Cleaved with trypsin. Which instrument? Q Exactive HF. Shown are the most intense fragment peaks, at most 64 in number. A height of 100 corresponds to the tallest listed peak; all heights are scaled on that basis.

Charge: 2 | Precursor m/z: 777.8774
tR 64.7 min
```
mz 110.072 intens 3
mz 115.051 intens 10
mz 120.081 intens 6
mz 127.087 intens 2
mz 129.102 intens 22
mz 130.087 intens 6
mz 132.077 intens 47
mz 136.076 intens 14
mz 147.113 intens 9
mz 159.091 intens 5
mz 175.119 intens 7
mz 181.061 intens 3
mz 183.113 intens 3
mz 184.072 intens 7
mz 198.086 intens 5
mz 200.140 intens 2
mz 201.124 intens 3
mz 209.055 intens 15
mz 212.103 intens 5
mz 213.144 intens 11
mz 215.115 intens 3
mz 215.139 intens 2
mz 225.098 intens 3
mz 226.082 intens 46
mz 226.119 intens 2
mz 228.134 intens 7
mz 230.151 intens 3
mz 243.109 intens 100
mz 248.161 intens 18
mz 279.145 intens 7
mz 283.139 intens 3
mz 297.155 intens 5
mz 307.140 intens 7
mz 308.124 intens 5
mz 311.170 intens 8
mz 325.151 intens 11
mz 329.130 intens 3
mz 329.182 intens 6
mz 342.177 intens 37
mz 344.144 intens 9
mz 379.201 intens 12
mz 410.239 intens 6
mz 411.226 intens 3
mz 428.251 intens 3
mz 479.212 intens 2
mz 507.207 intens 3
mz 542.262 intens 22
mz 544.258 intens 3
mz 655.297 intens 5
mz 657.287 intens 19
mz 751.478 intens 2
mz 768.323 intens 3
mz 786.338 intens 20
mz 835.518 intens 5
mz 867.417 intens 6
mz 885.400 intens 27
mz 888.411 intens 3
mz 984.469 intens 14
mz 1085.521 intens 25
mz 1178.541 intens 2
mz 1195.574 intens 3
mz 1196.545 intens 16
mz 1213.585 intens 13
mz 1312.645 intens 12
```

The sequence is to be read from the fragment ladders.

With a charge of 2+, the precursor at m/z 777.8774 amounts to 1553.740 Da as a neutral molecule.

From a start of water plus a proton (19.018), the y ions read from the C-terminal end:
y1 147.113: +128.095 = K
y2 248.161: +101.048 = T
y3 379.201: +131.040 = M
y4 542.262: +163.061 = Y
y5 657.287: +115.025 = D
y6 786.338: +129.051 = E
y7 885.400: +99.062 = V
y8 984.469: +99.069 = V
y9 1085.521: +101.052 = T
y10 1213.585: +128.064 = Q
y11 1312.645: +99.060 = V
What is left from the last y ion to MH+: 242.10 = a gap (could be N + Q, in either order)

b series, N-terminal end first, starting from the mass of a proton (1.007):
b2 243.109: +242.102 = a gap (could be N + Q, in either order)
b3 342.177: +99.068 = V

Combined: <242.102>VQTVVEDYMTK. These steps give only the mass of each gap.

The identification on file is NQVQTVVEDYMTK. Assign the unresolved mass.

The gap of 242.102 is NQ, calculated 242.102.
The whole peptide comes to 1553.740 Da, against 1553.740 measured.

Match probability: 99%
Peak assignments: 129.102 [y1-H2O] | 130.087 [y1-NH3] | 136.076 [imm Y] | 147.113 [y1] | 183.113 [int(TV-H2O)] | 200.140 [int(QV-CO)] | 201.124 [int(TV)] | 215.115 [a2] | 225.098 [b2-H2O] | 226.082 [b2-NH3] | 228.134 [int(QV)] | 230.151 [y2-H2O] | 243.109 [b2] | 248.161 [y2] | 311.170 [int(VQT-H2O)] | 325.151 [b3-NH3] | 329.182 [int(VQT)] | 342.177 [b3] | 344.144 [int(VED)] | 379.201 [y3] | 428.251 [int(VQTV)] | 507.207 [int(VEDY)] | 542.262 [y4] | 657.287 [y5] | 768.323 [y6-H2O] | 786.338 [y6] | 885.400 [y7] | 984.469 [y8] | 1085.521 [y9] | 1195.574 [y10-H2O] | 1196.545 [y10-NH3] | 1213.585 [y10] | 1312.645 [y11]